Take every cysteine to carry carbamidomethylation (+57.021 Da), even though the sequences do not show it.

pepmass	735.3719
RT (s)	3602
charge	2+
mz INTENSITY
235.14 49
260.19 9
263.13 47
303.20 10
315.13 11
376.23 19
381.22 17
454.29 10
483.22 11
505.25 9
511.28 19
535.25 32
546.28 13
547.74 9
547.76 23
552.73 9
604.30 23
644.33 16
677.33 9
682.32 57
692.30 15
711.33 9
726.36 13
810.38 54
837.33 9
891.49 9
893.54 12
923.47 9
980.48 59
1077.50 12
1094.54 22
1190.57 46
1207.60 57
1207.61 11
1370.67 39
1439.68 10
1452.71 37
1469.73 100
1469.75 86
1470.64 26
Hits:
1. VYLNGLQFCDLK (prob. 99%)
Molecular formula: C67H104N16O19S
Observed mass: 1468.729 Da
Peak annotations: 235.14 (a2) | 260.19 (y2) | 263.13 (b2) | 376.23 (b3) | 535.25 (y4) | 547.76 (y9++) | 604.30 (y10++) | 677.33 (y11-NH3++) | 682.32 (y5) | 726.36 (parent-H2O++) | 810.38 (y6) | 923.47 (y7) | 980.48 (y8) | 1077.50 (b9-H2O) | 1094.54 (y9) | 1190.57 (y10-NH3) | 1207.61 (y10) | 1370.67 (y11) | 1469.73 (parent)

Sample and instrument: The digesting enzyme was trypsin.